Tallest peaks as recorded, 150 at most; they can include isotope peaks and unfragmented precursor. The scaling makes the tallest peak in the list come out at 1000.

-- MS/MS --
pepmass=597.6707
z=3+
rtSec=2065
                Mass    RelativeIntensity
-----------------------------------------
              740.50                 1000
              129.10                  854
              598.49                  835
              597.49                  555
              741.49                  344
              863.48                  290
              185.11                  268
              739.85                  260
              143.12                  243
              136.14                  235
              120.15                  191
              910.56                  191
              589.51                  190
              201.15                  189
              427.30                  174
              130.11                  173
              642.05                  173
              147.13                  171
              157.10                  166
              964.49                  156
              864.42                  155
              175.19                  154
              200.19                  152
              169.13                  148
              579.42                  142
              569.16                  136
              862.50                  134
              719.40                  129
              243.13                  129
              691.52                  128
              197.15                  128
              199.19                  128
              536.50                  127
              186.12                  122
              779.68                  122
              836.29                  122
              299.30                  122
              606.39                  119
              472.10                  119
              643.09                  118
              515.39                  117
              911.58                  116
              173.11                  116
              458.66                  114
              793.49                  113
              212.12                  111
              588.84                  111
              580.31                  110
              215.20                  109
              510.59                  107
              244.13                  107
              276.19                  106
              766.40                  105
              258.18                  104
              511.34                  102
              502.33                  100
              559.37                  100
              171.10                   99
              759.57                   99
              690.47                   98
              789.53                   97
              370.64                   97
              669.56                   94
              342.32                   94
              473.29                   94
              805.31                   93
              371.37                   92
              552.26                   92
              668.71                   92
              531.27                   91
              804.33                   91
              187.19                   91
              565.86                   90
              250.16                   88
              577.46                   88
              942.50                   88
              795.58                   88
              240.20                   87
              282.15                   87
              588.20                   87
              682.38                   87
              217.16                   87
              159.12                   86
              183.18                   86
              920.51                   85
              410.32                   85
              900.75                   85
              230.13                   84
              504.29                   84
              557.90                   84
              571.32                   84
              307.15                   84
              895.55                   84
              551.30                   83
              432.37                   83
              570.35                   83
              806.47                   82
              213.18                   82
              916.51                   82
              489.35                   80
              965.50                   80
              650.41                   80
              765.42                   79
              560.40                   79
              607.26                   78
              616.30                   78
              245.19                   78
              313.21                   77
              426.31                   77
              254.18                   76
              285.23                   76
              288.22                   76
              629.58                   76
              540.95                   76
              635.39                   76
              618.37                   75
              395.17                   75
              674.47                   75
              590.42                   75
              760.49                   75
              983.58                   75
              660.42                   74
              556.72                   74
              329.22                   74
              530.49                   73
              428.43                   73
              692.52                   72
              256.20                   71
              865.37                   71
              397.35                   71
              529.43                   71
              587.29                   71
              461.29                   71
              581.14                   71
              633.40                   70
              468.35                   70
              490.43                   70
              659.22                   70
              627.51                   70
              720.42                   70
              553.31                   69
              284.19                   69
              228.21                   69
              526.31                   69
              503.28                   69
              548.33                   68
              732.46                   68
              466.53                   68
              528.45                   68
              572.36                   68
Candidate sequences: {"LAKPVLGGLHDIAQAC(cam)K": "99%"}
Chemical formula: C79H135N23O22S
Error: +1.7 ppm
Matched intensity: 15%
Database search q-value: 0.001
From protein: Protein transport protein Sec31A (A0A913YP74)
Position in protein: 1129-1145
Organism: Exaiptasia diaphana
Order not fixed by the main ion series: L1-A2, L6-G8, I12-A15
Interpreted peaks:
129.10,y1-H2O
147.13,y1
157.10,a2 or b3++
185.11,b2
285.23,a3
307.15,y2
313.21,b3
410.32,b4
528.45,y9++
551.30,b11++
642.05,y12++
690.47,y6
691.52,y13++
739.85,y14++
805.31,y7
942.50,y8

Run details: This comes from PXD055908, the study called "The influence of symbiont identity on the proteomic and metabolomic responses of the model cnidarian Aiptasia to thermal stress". Taxon: Exaiptasia diaphana. Experimental condition: material: host tissue fraction (symbionts removed). The enzyme used for digestion was trypsin. MS/MS on Orbitrap Fusion Lumos, fragmentation by HCD. The fragment scans are low resolution (about ±0.5 m/z).